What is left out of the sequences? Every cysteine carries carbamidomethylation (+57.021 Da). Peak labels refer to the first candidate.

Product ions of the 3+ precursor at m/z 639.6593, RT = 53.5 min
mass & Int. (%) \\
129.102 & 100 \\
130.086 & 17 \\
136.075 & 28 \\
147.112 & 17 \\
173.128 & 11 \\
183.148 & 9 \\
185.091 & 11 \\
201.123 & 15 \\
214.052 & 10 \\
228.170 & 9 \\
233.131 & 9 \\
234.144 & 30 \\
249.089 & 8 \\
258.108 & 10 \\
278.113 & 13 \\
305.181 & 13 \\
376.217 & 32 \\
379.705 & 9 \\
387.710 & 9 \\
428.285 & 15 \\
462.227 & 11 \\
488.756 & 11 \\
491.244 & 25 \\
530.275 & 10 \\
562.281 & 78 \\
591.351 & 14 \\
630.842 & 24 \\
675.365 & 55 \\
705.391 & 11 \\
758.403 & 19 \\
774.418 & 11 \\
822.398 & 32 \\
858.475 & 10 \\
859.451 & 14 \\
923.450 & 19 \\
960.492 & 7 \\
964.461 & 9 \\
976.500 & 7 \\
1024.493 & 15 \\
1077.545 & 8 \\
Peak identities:
147.112,y1
234.144,y2
305.181,y3
376.217,y4
491.244,y5
562.281,y6
675.365,y7
822.398,y8
923.450,y9
462.227,y9^2
1024.493,y10
228.170,b2
428.285,b4
591.351,b5
705.391,b6
129.102,y1-H2O
130.086,y1-NH3
758.403,y8-CH4SO
859.451,y9-CH4SO
960.492,y10-CH4SO
774.418,b7-H2O
387.710,b7-H2O^2
976.500,b9-H2O
488.756,b9-H2O^2
1077.545,b10-H2O
173.128,int VT-CO
201.123,int VT
249.089,int TM(+15.99)
258.108,int ADA
278.113,int YN
136.075,immonium Y
Sequence: KVTVYNSTTTM(+15.99)IADAASK
Estimated probability: 99%
Mods: oxidation on M11; Formula: C81H137N21O30S; Calculated monoisotopic mass: 1915.9561 Da; Intensity explained: 87%; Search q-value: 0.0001; Organism: Marchantia polymorpha; Precursor neutral mass: 1915.956 Da; Order not shown by the fragments: K1-V2, T3-V4, S7-T8

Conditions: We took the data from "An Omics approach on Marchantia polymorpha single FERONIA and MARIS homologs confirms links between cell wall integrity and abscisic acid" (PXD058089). The sample was sourced from Marchantia polymorpha. Sample details: run type: fraction series; material: thallus with rhizoids; pooled conditions: Tak-1, Tak-2, Mpfer-1, Mpmri-1; extract: strong cation exchange fractionation; fraction: SCX fraction 7. The peptides come from proteins digested with trypsin. Tandem mass spectra were obtained on Q Exactive Plus by means of HCD fragmentation.